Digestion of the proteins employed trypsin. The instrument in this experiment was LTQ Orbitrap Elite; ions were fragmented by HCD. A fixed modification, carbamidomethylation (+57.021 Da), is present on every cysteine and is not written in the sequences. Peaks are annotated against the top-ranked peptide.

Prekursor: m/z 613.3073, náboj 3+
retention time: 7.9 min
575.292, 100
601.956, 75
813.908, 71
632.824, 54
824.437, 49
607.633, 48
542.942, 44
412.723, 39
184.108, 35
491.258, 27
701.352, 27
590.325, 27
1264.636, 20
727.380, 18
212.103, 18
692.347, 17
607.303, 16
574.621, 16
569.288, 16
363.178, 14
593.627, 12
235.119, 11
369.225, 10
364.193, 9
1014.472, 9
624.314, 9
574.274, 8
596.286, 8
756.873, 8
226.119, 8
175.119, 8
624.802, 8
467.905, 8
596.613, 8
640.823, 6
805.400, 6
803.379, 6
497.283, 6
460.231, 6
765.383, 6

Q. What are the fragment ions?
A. 175.119: y1+, 184.108: a2+, 212.103: b2+, 226.119: int(PQ), 235.119: int(HP), 363.178: int(PQH), 364.193: y6++, 412.723: y7++, 460.231: int(PPQH), 491.258: y4+, 542.942: y14+++, 574.274: b5+, 575.292: y10-H2O++, 590.325: y5+, 607.303: parent-H2O+++, 607.633: parent-NH3+++, 624.314: y11-NH3++, 624.802: b11++, 632.824: y11++, 692.347: y12-H2O++, 701.352: y12++, 727.380: y6+, 756.873: y13-NH3++, 765.383: y13++, 805.400: y14-NH3++, 813.908: y14++, 824.437: y7+, 1014.472: b9+, 1264.636: y11+

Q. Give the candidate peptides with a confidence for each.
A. NPPQHPNTQPHVSTQR
Certainty: secure
Lower-ranked matches: none close